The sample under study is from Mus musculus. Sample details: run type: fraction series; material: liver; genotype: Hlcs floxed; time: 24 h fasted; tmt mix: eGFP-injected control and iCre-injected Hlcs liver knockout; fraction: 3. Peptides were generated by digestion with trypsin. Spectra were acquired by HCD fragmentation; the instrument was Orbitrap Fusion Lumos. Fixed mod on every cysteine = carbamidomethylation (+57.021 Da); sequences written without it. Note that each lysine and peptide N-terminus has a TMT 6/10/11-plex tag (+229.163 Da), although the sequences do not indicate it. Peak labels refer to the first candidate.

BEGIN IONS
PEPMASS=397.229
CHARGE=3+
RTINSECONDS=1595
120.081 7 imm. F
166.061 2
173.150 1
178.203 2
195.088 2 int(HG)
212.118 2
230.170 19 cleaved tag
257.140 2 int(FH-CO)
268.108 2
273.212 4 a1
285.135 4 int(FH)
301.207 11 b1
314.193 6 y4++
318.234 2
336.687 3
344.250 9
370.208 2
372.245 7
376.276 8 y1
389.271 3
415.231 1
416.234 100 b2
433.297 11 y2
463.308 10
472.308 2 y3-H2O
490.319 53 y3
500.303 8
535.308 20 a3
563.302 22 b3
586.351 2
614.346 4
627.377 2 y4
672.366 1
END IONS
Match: ADFHGGK
How sure: 99%
Explained intensity: 82%; Bond coverage: 6 of 6; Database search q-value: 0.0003; From protein: Alpha-2-antiplasmin (Serpinf2, Q61247); Position in protein: 462-468; Protein's organism: Mus musculus; Neutral mass: 1188.665 Da